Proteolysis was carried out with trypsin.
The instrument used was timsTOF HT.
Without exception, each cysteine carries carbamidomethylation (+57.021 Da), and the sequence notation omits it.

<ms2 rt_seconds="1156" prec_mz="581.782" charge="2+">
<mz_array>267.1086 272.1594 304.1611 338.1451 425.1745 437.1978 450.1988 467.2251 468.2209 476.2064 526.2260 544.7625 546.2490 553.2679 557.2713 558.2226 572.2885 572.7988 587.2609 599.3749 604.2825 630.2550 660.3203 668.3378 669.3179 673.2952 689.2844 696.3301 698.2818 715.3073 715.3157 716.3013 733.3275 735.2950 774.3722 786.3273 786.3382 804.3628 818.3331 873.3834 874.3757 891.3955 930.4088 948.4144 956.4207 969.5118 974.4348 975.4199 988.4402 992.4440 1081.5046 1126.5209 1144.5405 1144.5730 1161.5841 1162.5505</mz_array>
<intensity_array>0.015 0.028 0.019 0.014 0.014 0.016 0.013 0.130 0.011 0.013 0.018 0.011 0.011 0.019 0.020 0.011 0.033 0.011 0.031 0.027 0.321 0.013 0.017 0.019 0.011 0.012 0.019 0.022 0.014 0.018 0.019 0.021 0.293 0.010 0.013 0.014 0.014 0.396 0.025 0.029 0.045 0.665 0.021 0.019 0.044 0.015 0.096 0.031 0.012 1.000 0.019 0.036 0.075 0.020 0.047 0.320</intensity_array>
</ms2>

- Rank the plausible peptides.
  GITSAEHYER
Confidence: 99%

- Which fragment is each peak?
  y8 992.44
y7 891.40
y6 804.36
y4 604.28
parent 1162.55
y5 733.33
y3 467.23
y8-H2O 974.43
y7-NH3 874.38
y4-NH3 587.26
y8-NH3 975.42
y7-H2O 873.38
b3 272.16
b7 696.33
y5-NH3 716.30
y2 304.16
y5-H2O 715.32
a7 668.34
y9(2+) 553.27
y7-H2O(2+) 437.20
internal-EH 267.11
internal-AEH 338.15
internal-SAEH 425.17
y3-NH3 450.20
b9 988.44